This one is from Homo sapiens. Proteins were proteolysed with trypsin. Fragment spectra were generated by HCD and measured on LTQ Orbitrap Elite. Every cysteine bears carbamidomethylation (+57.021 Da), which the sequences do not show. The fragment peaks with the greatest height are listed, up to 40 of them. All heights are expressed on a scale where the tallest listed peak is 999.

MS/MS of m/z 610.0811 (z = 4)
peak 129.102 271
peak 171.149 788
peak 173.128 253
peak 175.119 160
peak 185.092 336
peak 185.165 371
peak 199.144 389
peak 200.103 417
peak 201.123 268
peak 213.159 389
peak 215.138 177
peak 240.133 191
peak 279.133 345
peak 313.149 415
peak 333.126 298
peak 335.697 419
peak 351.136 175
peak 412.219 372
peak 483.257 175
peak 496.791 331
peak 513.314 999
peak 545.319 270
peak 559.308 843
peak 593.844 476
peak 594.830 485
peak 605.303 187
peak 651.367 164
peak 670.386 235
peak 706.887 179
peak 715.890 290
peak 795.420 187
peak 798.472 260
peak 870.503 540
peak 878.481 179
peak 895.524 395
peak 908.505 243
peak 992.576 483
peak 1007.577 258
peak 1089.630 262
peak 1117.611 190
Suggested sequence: [+42.0106]-AAQVAPAAASSLGNPPPPPPSELKK - good
Mods: acetylation on the N-terminus | Calculated mass: 2436.3013 Da | Error: -2.5 ppm | Taxon: Homo sapiens | Measured neutral mass: 2436.295 Da | Order taken from the database: A1-A2, P6-N14, P19-K25
Ions assigned:
peak 129.102 271 y(1)-H2O
peak 171.149 788 ?
peak 173.128 253 ?
peak 175.119 160 ?
peak 185.092 336 b(2)
peak 185.165 371 ?
peak 199.144 389 ?
peak 200.103 417 ?
peak 201.123 268 ?
peak 213.159 389 ?
peak 215.138 177 ?
peak 240.133 191 int(APA)
peak 279.133 345 ?
peak 313.149 415 b(3)
peak 333.126 298 ?
peak 335.697 419 ?
peak 351.136 175 ?
peak 412.219 372 b(4)
peak 483.257 175 b(5)
peak 496.791 331 y(9)++
peak 513.314 999 ?
peak 545.319 270 y(10)++
peak 559.308 843 ?
peak 593.844 476 y(11)++
peak 594.830 485 ?
peak 605.303 187 ?
peak 651.367 164 ?
peak 670.386 235 ?
peak 706.887 179 ?
peak 715.890 290 ?
peak 795.420 187 ?
peak 798.472 260 y(7)
peak 870.503 540 ?
peak 878.481 179 ?
peak 895.524 395 y(8)
peak 908.505 243 ?
peak 992.576 483 y(9)
peak 1007.577 258 ?
peak 1089.630 262 y(10)
peak 1117.611 190 ?